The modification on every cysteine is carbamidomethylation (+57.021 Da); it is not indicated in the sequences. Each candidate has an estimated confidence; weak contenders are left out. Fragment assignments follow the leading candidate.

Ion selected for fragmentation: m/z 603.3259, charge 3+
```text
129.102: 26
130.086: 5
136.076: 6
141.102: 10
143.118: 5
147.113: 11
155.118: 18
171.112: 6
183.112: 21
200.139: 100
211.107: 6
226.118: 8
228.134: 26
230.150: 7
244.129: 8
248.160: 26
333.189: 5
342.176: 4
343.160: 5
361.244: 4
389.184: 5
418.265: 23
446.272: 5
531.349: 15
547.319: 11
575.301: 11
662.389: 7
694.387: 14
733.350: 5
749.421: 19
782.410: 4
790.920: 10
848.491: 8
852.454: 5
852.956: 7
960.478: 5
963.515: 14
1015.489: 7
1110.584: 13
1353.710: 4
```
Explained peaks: y1 (147.113); y2 (248.160); y3 (361.244); y4 (418.265); y5 (531.349); y6 (662.389); y7 (749.421); y8 (848.491); y9 (963.515); y10 (1110.584); y12 (1353.710); y14²⁺ (790.920); b2 (228.134); b3 (342.176); b8 (960.478); y1-H2O (129.102); y1-NH3 (130.086); y2-H2O (230.150); y14-NH3²⁺ (782.410); b2-NH3 (211.107); a2 (200.139); internal IG-CO (143.118); internal IG (171.112); internal DK (244.129); internal NLD (343.160); internal SMIG (389.184)
Candidate peptides: {"NINLDKFDVSMIGITK": "firm, 99%"}
Chemical formula: C80H134N20O25S; Calculated monoisotopic mass: 1806.9550 Da; Cleavages seen: 13 of 15; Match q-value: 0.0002; Source protein: D-alanine--D-alanine ligase (ddl, A3DGS7); Protein's organism: Acetivibrio thermocellus; Measured neutral mass: 1806.956 Da; Residues the ladder does not order: N1-I2, D5-K6

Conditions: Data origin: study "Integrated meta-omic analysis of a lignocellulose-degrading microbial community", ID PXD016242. Conditions of this sample: organism: SEM1b microbial consortium (Ruminiclostridium thermocellum, Coprothermobacter proteolyticus, Methanothermobacter thermautotrophicus and others); material: cells from culture; medium: spruce cellulose medium; time: 18 h. The proteins had been digested by trypsin. The measurements used Q Exactive as the mass spectrometer and HCD for fragmentation.